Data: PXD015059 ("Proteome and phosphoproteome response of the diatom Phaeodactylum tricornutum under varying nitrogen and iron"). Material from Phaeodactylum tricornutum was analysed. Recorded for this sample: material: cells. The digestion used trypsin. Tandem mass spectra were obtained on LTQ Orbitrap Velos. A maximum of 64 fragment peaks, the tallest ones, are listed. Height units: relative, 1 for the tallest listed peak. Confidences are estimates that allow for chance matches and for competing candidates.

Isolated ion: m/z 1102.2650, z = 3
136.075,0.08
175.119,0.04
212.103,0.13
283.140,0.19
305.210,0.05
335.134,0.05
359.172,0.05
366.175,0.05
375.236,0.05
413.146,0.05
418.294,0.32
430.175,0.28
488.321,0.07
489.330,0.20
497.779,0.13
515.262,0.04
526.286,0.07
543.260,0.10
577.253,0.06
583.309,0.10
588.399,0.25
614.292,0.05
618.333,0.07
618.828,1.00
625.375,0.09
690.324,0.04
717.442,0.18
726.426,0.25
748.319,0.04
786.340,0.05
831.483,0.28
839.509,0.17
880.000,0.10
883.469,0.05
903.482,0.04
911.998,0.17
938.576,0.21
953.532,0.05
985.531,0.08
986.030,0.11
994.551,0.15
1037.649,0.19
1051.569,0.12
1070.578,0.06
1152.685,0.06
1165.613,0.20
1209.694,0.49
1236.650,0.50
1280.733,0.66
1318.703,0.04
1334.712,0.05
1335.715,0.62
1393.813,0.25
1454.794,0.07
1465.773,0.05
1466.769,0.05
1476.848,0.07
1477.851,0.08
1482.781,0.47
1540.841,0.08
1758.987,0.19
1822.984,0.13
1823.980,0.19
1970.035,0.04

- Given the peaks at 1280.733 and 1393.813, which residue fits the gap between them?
  Gap of 113.080 observed, consistent with residue mass 113.084 for leucine or isoleucine (L/I).

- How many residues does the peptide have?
  Number of residues: 28.

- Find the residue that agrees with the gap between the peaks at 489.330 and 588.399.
  The spacing of 99.069 matches valine (V), whose residue mass is 99.068.

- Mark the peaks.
  175.119 -> y1 +R | 375.236 -> y3 +LS | 488.321 -> y4 +L | 625.375 -> y5 +H | 726.426 -> y6 +T | 839.509 -> y7 +I | 938.576 -> y8 +V | 1037.649 -> y9 +V | 1152.685 -> y10 +D | 1209.694 -> y11 +G | 1280.733 -> y12 +A | 1393.813 -> y13 +I | 1540.841 -> y14 +M(+15.99) | 1822.984 -> y17 +PNA | 911.998 -> y17^2 | 1970.035 -> y18 +F | 985.531 -> y18^2 | 1070.578 -> y20^2 +AV | 418.294 -> b1 +(+304.21)-I | 489.330 -> b2 +A | 588.399 -> b3 +V | 717.442 -> b4 +E | 831.483 -> b5 +N | 994.551 -> b6 +Y | 1051.569 -> b7 +G | 1165.613 -> b8 +N | 1236.650 -> b9 +A | 1335.715 -> b10 +V | 1482.781 -> b11 +F | 1465.773 -> b25^2 | 1476.848 -> y14-64 | 1758.987 -> y17-64 | 880.000 -> y17-64^2 | 903.482 -> y17-17^2 | 953.532 -> y18-64^2 | 1318.703 -> b10-17 | 1454.794 -> a11 | 212.103 -> internal PN | 283.140 -> internal PNA | 335.134 -> internal NYG | 359.172 -> internal FPN | 430.175 -> internal PNAM(+15.99) | 543.260 -> internal PNAM(+15.99)I | 614.292 -> internal PNAM(+15.99)IA | 136.075 -> Y immonium | 305.210 -> tag ion | 986.030 -> y18^2 iso1 | 1477.851 -> y14-64 iso1 | 1823.980 -> y17 iso1

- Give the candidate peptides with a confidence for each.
  (+304.21)-IAVENYGNAVFPNAM(+15.99)IAGDVVITHLLSR
Estimated confidence: secure, 99%

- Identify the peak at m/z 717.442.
  mz=717.442; ion=b4; description=the first 4 residues (IAVE), charge 1+

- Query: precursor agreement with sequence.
  The calculated m/z is 1102.2604, so the error is +4.2 ppm.